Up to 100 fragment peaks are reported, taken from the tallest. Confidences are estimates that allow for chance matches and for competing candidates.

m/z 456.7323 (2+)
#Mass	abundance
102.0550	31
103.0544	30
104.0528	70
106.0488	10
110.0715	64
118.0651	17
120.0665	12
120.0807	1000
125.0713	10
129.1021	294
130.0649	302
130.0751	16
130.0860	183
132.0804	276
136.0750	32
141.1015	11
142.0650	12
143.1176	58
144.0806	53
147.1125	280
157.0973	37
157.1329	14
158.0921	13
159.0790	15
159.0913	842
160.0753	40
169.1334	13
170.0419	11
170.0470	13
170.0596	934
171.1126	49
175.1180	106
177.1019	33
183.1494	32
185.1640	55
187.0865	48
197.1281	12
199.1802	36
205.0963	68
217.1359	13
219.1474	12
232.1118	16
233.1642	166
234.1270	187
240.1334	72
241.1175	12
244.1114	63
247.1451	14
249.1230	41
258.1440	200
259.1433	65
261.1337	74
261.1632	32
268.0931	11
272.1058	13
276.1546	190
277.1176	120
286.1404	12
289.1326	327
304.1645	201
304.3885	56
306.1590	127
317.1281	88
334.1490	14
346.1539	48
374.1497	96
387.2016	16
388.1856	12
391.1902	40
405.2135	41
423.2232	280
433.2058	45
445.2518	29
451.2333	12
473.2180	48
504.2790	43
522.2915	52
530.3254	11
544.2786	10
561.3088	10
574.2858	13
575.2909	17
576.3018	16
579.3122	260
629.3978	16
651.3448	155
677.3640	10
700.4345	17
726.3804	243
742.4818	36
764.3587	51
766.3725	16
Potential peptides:
1. WFGVFEK - 99%
Chemical formula: C47H61N9O10; Error: -4.5 ppm; Share of listed intensity explained: 52%; Order not fixed by the main ion series: none
Ion assignments:
147.11 → y1
276.15 → y2
423.22 → y3
522.29 → y4
579.31 → y5
726.38 → y6
129.10 → y1-H2O
130.09 → y1-NH3
258.14 → y2-H2O
405.21 → y3-H2O
504.28 → y4-H2O
306.16 → a2
157.10 → internal-GV
177.10 → internal-FG-CO
205.10 → internal-FG
219.15 → internal-VF-CO
247.15 → internal-VF
249.12 → internal-FE-CO
277.12 → internal-FE
304.16 → internal-FGV
433.21 → internal-GVFE
451.23 → internal-FGVF
102.06 → Imm-E
120.08 → Imm-F
159.09 → Imm-W

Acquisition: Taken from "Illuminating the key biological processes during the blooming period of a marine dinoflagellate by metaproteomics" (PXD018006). Organism(s): Prorocentrum donghaiense. Metaproteomic comparison of field-collected cells of the bloom-forming marine dinoflagellate Prorocentrum donghaiense at non-bloom, mid-bloom and late-bloom stages, asking how high biomass growth is sustained under low CO2 and inorganic nutrients. The deposited runs appear to be high-pH fractions of peptide samples. The sample: material: cells (field phytoplankton); setting: coastal sea, dinoflagellate bloom area; extract: tryptic peptides, high-pH reversed-phase fraction. Cleavage enzyme: trypsin. Instrument: Q Exactive HF; fragmentation: HCD.